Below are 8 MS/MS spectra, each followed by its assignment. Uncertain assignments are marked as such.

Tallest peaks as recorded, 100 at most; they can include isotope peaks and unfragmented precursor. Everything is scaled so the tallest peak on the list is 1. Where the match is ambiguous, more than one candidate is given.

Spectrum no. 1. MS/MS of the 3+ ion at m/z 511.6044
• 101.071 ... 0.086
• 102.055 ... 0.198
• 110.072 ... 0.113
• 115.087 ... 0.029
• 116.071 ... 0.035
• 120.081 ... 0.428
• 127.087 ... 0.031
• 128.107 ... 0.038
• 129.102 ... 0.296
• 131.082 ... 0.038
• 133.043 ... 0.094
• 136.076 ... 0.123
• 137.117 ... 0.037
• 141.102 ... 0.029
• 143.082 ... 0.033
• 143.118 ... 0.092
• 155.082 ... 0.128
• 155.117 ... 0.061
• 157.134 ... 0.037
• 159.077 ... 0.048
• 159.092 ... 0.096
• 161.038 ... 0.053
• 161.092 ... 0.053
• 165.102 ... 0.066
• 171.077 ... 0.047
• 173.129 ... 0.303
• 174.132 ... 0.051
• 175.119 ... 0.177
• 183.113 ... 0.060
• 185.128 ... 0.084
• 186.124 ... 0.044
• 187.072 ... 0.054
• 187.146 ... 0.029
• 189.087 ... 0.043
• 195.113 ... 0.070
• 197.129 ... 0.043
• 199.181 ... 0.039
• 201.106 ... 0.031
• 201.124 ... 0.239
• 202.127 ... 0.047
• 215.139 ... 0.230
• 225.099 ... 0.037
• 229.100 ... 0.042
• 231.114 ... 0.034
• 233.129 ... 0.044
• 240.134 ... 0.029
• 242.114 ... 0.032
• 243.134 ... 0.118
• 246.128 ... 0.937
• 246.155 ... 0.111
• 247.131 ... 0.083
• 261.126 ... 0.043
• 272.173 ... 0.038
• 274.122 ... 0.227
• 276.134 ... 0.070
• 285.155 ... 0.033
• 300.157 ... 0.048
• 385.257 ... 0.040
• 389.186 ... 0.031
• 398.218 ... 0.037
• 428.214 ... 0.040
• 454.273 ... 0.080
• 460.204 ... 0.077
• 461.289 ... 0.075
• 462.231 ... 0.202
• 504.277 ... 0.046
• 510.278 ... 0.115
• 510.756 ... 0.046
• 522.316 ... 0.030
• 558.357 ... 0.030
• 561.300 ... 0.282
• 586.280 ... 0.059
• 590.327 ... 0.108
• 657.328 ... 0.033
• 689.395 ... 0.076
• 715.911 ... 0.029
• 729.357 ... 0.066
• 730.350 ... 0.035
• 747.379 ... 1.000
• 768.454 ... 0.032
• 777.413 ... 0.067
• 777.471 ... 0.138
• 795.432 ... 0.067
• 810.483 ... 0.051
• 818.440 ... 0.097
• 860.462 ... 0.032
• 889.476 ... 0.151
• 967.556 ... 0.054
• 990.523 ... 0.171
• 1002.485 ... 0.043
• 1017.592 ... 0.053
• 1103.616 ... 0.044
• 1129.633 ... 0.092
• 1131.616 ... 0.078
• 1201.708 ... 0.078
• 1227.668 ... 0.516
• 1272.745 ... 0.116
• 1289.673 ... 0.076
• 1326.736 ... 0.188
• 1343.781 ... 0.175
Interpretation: LEGELTAEVESAKR picked at isotope +1 (prob. 90%)
Protein's organism: Gallus gallus
Annotation:
- a2, 215.139
- immonium E, 102.055
- y1, 175.119
- y9, 990.523
- y8, 889.476
- b2, 243.134
- y5, 590.327
- y7, 818.440
- y6, 689.395
- y12, 1289.673
- y4, 461.289
- b3, 300.157
- y10, 1103.616

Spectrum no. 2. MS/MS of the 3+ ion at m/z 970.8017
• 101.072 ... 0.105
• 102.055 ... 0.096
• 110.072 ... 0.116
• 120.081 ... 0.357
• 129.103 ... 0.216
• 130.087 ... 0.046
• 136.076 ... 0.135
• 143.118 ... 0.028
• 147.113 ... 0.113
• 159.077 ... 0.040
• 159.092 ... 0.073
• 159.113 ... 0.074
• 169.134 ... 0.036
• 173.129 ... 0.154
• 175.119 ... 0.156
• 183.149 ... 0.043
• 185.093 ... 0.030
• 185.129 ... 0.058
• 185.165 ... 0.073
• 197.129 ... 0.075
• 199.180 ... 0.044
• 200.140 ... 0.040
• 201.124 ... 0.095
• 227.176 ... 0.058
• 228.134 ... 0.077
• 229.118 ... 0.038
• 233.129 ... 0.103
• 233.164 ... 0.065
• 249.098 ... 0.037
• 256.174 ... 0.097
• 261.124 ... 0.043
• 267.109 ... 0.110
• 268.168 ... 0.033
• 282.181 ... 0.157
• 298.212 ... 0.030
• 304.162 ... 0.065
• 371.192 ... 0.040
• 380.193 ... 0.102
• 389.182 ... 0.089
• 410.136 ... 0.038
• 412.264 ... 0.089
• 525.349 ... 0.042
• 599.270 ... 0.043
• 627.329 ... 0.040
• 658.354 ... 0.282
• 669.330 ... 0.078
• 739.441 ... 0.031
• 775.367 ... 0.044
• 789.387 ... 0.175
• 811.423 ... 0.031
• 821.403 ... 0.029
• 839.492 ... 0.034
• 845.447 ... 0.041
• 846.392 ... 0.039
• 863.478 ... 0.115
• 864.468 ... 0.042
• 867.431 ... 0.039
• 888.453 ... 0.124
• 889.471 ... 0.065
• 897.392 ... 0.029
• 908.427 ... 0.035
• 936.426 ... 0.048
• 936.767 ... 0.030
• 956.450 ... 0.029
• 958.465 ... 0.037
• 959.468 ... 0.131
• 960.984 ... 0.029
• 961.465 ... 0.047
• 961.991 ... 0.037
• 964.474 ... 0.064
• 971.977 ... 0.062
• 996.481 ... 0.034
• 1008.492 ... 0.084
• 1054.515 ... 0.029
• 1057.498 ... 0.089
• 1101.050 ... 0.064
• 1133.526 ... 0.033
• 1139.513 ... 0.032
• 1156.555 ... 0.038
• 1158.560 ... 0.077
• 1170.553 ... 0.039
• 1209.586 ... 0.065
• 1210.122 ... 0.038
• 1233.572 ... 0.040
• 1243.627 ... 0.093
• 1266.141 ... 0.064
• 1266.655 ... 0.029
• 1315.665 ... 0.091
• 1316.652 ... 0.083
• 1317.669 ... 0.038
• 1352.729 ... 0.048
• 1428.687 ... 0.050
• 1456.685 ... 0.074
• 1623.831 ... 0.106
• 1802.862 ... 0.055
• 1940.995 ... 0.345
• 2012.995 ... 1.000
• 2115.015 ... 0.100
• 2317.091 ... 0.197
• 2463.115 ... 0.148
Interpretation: VSLFM(+15.99)DSTPLGSEDVGQEIVMPKEER picked at isotope +1 (prob. 90%)
Protein's organism: Gallus gallus
Annotation:
- y18, 2012.995
- immonium F, 120.081
- y5, 658.354
- y6, 789.387
- b3-H2O, 282.181
- y1, 175.119
- y22, 2463.115
- y7, 888.453
- immonium Q, 101.072
- immonium E, 102.055
- y11, 1315.665
- y21++, 1158.560
- a2, 159.113
- y2, 304.162
- p-H2O+++, 964.474
- y20++, 1101.050
- y16, 1802.862
- int PLGSED, 599.270
- int QEI, 371.192
- b12-H2O, 1233.572
- int FM(+15.99)D, 410.136
- y17++, 958.465
- y14-NH3++, 821.403
- b8, 897.392

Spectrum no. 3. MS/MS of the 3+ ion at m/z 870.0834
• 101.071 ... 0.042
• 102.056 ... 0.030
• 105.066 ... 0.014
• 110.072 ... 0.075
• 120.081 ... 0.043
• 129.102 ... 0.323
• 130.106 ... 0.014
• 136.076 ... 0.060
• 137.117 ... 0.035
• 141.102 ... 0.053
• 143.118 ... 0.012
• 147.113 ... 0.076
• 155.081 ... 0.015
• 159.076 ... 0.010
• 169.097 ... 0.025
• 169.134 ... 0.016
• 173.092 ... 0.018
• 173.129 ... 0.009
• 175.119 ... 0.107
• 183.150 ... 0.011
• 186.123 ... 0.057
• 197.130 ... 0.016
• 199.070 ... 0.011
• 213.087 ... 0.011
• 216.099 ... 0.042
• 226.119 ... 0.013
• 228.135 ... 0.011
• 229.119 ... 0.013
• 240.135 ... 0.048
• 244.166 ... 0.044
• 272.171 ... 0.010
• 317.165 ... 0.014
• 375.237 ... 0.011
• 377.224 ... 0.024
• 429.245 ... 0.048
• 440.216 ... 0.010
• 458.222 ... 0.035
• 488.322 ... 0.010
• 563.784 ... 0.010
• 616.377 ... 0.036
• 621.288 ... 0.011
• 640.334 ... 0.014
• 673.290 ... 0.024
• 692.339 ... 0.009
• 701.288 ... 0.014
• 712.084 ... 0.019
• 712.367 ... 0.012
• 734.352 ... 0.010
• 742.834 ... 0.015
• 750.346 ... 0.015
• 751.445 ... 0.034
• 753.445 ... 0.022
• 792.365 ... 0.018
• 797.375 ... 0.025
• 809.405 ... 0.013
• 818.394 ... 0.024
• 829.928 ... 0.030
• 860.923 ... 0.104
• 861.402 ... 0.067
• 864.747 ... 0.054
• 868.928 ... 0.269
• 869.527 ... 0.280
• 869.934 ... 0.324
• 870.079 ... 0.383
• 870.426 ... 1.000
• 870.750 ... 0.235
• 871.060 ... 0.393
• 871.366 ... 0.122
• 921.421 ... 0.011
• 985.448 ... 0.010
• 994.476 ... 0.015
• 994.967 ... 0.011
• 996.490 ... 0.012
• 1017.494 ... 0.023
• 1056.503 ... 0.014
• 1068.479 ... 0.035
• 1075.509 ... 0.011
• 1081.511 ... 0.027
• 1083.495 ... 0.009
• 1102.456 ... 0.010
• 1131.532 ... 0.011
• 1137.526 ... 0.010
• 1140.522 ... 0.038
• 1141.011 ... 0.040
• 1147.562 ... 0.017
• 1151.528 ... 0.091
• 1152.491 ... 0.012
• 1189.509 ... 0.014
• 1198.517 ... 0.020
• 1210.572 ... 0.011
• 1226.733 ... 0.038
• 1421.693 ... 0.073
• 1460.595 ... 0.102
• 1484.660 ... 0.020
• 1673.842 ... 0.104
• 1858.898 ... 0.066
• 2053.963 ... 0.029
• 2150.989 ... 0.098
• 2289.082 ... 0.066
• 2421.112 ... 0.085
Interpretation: AEKEYQFKVDDEENEHQLSLR picked at isotope +1 (prob. 95%)
Annotation:
- y1, 175.119
- b19-H2O++, 1151.528
- immonium H, 110.072
- y15, 1858.898
- immonium Y, 136.076
- immonium F, 120.081
- immonium Q, 101.071
- y5, 616.377
- b4, 458.222
- immonium E, 102.056
- y6++, 377.224
- y6, 753.445
- y12, 1484.660
- a2, 173.092
- y13++, 792.365
- y12++, 742.834
- y18-NH3++, 1131.532
- y17++, 1075.509
- y3, 375.237
- b5, 621.288
- y4, 488.322
- b4-H2O, 440.216

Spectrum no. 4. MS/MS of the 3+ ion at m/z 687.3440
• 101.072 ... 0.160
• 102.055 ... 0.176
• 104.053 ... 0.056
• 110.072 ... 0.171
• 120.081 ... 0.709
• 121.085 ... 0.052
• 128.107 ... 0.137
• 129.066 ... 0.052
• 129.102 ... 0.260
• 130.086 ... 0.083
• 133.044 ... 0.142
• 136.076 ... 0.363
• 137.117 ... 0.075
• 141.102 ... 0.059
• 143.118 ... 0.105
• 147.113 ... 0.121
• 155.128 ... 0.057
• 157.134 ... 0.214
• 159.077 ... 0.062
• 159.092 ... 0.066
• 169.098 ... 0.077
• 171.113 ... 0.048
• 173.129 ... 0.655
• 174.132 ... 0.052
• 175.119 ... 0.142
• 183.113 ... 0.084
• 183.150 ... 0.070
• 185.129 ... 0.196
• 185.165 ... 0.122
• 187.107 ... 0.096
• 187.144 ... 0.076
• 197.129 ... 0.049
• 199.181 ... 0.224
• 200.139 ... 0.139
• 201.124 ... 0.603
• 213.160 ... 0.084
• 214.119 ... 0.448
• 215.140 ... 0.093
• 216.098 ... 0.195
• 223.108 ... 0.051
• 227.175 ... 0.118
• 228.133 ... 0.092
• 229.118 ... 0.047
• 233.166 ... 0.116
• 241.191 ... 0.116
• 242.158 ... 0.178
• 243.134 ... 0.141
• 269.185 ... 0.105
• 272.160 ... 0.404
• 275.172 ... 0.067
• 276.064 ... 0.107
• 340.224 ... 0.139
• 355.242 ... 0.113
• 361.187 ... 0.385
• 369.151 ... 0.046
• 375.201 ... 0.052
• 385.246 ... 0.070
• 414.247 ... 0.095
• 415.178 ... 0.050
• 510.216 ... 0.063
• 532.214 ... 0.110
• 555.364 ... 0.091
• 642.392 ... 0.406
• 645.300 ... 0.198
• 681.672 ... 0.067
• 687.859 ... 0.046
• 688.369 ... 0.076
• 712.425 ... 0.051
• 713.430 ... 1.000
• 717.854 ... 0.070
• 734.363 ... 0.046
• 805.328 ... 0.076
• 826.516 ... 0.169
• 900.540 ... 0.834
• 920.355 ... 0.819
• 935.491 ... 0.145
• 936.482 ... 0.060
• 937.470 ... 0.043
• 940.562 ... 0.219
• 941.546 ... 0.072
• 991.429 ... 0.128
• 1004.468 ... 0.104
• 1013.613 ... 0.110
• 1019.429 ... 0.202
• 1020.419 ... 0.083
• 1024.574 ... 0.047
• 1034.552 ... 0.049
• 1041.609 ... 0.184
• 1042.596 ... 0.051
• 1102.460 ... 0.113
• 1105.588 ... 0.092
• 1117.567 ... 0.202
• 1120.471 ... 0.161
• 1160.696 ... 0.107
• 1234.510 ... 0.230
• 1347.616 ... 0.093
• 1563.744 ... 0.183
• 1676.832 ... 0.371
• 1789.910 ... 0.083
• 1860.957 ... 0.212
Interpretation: SSHGYLC(+57.02)DVTNIASSLLSK(+8.01) (prob. 99%)
Protein's organism: Gallus gallus
Annotation:
- y7, 713.430
- b8, 920.355
- y6, 642.392
- int IAS, 272.160
- immonium Y, 136.076
- b11, 1234.510
- y9, 940.562
- b9, 1019.429
- b6, 645.300
- y10, 1041.609
- y2, 242.158
- immonium H, 110.072
- y8, 826.516
- b10, 1120.471
- immonium C(cam), 133.044
- a9, 991.429
- y3, 355.242
- b10-H2O, 1102.460
- b5, 532.214
- b12, 1347.616
- y5, 555.364
- b7, 805.328
- y1-H2O, 137.117
- p-NH3+++, 681.672
- b9++, 510.216
- y1, 155.128
- y10-NH3, 1024.574
- b4, 369.151

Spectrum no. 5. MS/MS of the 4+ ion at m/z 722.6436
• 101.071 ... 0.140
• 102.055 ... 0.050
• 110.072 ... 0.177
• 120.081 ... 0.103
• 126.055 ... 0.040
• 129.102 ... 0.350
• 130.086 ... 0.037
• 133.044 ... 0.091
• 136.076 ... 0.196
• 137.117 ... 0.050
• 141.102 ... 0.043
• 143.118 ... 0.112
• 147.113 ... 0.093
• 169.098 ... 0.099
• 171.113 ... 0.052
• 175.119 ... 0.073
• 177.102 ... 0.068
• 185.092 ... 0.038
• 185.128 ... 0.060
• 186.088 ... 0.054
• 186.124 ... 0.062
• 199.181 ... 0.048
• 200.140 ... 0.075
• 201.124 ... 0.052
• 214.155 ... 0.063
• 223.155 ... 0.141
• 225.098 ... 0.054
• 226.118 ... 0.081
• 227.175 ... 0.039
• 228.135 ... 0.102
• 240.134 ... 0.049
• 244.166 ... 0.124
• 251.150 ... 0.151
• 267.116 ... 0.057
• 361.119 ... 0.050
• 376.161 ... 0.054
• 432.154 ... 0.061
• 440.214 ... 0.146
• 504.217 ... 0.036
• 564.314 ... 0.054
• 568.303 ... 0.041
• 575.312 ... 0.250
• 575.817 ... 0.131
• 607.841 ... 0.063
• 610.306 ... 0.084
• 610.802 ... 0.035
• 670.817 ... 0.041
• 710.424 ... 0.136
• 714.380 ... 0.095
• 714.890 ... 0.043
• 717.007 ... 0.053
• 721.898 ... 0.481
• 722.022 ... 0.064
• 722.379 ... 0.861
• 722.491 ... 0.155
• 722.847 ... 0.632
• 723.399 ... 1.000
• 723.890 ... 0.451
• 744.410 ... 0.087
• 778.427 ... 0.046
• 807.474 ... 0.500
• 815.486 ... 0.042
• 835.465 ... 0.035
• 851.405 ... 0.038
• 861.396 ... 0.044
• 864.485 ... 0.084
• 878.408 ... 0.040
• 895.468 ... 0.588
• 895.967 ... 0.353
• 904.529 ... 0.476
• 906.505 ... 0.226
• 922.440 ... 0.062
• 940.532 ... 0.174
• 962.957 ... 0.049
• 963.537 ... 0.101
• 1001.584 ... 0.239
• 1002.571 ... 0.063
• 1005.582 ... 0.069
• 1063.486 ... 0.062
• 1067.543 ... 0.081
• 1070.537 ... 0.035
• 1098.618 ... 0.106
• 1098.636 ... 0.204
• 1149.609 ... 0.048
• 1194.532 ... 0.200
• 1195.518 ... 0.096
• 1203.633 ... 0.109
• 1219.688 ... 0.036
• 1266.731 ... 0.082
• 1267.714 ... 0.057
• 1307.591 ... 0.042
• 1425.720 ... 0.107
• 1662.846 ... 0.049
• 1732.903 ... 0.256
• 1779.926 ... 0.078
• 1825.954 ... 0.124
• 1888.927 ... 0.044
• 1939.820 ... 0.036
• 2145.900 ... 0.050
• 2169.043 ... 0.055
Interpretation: no reliable match

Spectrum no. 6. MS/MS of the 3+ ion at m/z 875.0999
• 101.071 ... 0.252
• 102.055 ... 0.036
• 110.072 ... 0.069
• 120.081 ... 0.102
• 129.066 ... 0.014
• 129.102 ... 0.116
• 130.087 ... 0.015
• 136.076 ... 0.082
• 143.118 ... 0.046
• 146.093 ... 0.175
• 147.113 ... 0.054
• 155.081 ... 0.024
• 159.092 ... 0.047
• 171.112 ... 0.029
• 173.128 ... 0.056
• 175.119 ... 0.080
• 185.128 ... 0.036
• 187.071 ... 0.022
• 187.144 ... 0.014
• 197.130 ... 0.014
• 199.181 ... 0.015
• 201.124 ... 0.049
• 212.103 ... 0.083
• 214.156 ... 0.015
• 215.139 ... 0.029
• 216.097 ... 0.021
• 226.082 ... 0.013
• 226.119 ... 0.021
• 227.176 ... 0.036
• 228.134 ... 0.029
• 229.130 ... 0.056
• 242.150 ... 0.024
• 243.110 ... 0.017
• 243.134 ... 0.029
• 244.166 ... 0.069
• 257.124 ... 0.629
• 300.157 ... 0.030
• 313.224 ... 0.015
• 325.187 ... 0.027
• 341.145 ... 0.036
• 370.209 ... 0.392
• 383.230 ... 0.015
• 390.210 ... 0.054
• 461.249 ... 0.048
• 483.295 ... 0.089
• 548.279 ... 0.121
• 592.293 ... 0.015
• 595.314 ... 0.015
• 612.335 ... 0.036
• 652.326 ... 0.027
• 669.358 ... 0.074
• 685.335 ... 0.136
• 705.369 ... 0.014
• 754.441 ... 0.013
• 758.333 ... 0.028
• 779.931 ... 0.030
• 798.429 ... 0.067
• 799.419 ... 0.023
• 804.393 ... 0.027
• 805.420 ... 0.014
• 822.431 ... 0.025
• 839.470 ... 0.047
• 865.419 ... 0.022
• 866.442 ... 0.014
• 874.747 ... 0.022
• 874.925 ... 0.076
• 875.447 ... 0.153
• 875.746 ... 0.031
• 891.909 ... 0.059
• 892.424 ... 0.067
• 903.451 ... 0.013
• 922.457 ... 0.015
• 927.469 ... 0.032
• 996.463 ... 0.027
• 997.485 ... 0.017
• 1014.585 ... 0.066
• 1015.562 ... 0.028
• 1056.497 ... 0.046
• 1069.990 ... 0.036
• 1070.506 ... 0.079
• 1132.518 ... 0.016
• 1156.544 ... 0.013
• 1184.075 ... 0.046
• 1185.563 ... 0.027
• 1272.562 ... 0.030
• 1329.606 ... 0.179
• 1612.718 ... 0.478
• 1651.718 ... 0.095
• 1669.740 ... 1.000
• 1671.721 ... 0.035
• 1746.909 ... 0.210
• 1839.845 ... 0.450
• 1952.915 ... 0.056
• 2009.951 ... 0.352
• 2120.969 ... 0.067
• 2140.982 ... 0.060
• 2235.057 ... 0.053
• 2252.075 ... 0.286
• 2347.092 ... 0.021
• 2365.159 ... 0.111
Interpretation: not identified

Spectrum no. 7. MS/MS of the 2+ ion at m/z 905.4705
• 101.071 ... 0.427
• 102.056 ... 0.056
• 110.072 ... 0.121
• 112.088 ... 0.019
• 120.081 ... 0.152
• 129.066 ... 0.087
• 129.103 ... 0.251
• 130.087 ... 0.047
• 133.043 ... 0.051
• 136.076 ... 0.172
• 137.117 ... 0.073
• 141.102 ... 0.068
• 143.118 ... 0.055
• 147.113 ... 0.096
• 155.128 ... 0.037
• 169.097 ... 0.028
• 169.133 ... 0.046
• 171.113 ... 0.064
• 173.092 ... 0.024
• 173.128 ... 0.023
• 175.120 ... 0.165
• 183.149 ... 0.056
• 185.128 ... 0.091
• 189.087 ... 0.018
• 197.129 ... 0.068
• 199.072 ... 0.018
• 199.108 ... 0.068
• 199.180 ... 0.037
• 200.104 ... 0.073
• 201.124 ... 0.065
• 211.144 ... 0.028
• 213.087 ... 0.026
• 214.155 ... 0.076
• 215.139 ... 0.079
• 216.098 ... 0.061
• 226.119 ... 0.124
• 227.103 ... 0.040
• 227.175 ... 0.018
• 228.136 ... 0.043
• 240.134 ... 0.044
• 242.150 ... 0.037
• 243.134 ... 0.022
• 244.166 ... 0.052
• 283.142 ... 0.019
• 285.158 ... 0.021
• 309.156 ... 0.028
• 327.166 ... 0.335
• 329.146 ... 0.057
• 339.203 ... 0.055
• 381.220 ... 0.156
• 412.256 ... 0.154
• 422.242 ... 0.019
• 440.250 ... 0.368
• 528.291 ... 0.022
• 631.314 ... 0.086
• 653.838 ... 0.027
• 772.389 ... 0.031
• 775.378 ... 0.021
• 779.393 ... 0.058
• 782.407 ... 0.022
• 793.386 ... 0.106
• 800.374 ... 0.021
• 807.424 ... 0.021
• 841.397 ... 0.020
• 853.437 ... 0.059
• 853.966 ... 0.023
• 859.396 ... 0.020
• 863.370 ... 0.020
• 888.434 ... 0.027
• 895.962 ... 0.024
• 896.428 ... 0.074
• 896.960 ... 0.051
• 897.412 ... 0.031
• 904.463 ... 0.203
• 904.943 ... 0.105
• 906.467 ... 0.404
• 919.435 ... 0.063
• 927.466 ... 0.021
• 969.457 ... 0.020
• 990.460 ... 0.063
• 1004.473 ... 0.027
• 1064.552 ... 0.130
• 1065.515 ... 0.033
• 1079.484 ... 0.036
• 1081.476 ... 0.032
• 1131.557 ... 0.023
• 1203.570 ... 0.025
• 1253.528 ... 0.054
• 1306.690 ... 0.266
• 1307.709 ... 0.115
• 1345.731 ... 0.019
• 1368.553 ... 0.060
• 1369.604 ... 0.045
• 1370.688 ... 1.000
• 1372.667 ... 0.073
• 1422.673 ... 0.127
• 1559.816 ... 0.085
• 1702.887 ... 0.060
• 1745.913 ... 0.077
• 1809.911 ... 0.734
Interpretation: TPQIPAAQQM(+15.99)LSFPEK(+8.01) (prob. 99%)
Protein's organism: Gallus gallus
Annotation:
- y12, 1370.688
- immonium Q, 101.071
- b4, 440.250
- b3, 327.166
- y12-CH4SO, 1306.690
- y3, 381.220
- a4, 412.256
- immonium F, 120.081
- y1-H2O, 137.117
- b2, 199.108
- a2, 171.113
- immonium E, 102.056
- int PQI, 339.203
- p-NH3++, 896.960
- int PAA, 240.134
- y1, 155.128
- b10-NH3, 1065.515
- b3-H2O, 309.156
- y9, 1131.557
- y4, 528.291
- b4-H2O, 422.242

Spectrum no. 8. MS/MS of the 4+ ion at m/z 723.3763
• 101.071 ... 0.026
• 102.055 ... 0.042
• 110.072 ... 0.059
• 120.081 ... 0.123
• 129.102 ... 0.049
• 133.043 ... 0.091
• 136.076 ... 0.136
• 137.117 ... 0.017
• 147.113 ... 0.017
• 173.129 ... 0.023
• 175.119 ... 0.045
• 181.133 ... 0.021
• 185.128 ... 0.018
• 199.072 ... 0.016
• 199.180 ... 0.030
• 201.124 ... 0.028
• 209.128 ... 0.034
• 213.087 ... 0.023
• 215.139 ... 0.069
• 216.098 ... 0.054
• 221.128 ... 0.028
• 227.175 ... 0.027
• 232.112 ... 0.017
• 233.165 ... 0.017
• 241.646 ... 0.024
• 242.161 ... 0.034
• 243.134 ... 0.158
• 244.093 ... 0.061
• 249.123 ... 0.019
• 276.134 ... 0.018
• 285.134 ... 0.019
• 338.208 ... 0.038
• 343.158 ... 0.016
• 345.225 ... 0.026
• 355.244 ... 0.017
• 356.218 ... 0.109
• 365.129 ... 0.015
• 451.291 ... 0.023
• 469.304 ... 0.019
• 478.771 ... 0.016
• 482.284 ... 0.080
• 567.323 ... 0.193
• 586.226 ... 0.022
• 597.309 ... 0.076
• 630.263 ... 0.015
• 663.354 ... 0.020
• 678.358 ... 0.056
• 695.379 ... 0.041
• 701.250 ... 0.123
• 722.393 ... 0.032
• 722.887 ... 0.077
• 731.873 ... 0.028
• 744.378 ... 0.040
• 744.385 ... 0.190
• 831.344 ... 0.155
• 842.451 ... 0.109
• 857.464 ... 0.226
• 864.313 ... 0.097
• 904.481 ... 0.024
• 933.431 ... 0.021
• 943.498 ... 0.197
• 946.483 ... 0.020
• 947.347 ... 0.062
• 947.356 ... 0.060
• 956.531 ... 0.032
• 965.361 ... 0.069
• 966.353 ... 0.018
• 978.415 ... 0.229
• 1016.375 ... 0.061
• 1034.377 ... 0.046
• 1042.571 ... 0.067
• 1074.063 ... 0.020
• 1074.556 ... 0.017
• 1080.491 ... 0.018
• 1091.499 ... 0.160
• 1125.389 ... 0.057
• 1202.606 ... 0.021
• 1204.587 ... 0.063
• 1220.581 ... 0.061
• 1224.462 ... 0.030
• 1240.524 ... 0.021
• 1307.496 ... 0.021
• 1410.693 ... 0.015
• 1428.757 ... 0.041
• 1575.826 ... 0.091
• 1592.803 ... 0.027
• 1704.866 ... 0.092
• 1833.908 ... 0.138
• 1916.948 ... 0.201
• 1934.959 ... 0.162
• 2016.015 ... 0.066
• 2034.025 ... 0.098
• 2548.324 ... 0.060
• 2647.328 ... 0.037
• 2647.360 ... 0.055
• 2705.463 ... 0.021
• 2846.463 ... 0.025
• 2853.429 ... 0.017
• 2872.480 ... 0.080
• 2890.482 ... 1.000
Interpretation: (+57.02)-GEVTGHKRPENSLLEETVLFDHAVR (prob. 75%)
Annotation:
- p, 2890.482
- y7, 857.464
- b17-H2O, 1916.948
- b17, 1934.959
- b16, 1833.908
- immonium F, 120.081
- int LLE, 356.218
- b18, 2034.025
- b15, 1704.866
- b14, 1575.826
- y4, 482.284
- y5, 597.309
- b18-H2O, 2016.015
- b2, 244.093
- y22, 2548.324
- immonium H, 110.072
- a2, 216.098
- y1, 175.119
- immonium E, 102.055
- y12, 1428.757
- y6, 744.378
- int LLE-H2O, 338.208
- y8, 956.531
- b13++, 731.873
- y3, 345.225
- b8-H2O, 904.481
- y4++, 241.646
- b19++, 1074.063
- b19++ isotope, 1074.556
- y8++, 478.771
- b3, 343.158

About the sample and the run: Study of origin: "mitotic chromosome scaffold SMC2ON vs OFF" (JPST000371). The sample was sourced from Gallus gallus. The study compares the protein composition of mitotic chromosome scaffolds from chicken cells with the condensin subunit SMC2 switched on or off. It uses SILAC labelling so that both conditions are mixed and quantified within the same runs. Proteins were digested with trypsin. The spectra were recorded on LTQ Orbitrap Velos.